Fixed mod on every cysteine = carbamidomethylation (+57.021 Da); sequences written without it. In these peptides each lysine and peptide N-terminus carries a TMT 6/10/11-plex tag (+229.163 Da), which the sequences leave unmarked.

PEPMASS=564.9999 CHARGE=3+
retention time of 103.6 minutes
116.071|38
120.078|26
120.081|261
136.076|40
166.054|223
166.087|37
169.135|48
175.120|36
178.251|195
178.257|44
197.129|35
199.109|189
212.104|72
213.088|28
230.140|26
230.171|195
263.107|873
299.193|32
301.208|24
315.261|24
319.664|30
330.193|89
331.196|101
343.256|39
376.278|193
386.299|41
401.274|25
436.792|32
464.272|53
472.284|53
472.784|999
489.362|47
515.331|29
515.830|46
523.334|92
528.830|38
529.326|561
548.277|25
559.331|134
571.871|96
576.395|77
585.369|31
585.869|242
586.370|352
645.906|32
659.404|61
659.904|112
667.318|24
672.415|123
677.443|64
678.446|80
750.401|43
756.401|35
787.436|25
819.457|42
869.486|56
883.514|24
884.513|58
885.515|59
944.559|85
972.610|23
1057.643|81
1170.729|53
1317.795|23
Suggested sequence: KNGADLIFLPM[Oxidation] (98%)
Formula: C72[13C]8H131N15[15N]2O20S
Calculated monoisotopic mass: 1691.9686 Da
Error: +5.5 ppm
Backbone bonds with an ion: 6 of 10
Source protein: Extracellular ligand-binding receptor (Dhaf_4926, B8G0I4)
Protein's organism: Desulfitobacterium hafniense
Cleavage: one end was not made by the enzyme
Assignments:
116.071|38 "unknown"
120.078|26 "unknown"
120.081|261 "Imm-F"
136.076|40 "unknown"
166.054|223 "y1"
166.087|37 "unknown"
169.135|48 "unknown"
175.120|36 "unknown"
178.251|195 "unknown"
178.257|44 "unknown"
197.129|35 "unknown"
199.109|189 "y2-64"
212.104|72 "unknown"
213.088|28 "unknown"
230.140|26 "unknown"
230.171|195 "cleaved tag"
263.107|873 "y2"
299.193|32 "unknown"
301.208|24 "unknown"
315.261|24 "unknown"
319.664|30 "unknown"
330.193|89 "unknown"
331.196|101 "unknown"
343.256|39 "unknown"
376.278|193 "unknown"
386.299|41 "unknown"
401.274|25 "unknown"
436.792|32 "unknown"
464.272|53 "b5-17(2+)"
472.284|53 "unknown"
472.784|999 "b5(2+)"
489.362|47 "unknown"
515.331|29 "unknown"
515.830|46 "unknown"
523.334|92 "unknown"
528.830|38 "unknown"
529.326|561 "b6(2+)"
548.277|25 "unknown"
559.331|134 "unknown"
571.871|96 "unknown"
576.395|77 "unknown"
585.369|31 "unknown"
585.869|242 "b7(2+)"
586.370|352 "unknown"
645.906|32 "unknown"
659.404|61 "b8(2+)"
659.904|112 "unknown"
667.318|24 "unknown"
672.415|123 "unknown"
677.443|64 "unknown"
678.446|80 "unknown"
750.401|43 "unknown"
756.401|35 "unknown"
787.436|25 "unknown"
819.457|42 "unknown"
869.486|56 "unknown"
883.514|24 "unknown"
884.513|58 "unknown"
885.515|59 "unknown"
944.559|85 "b5"
972.610|23 "unknown"
1057.643|81 "b6"
1170.729|53 "b7"
1317.795|23 "b8"

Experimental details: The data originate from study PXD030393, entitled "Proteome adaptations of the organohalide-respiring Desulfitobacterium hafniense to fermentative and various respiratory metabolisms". The analysed material came from Desulfitobacterium hafniense DCB-2. Recorded for this sample: strain: DCB-2; material: cells; extract: OFF-Gel peptide fraction; fraction: 06. Proteolysis was carried out with trypsin. Mass spectrometer Orbitrap Fusion Lumos, fragmentation HCD.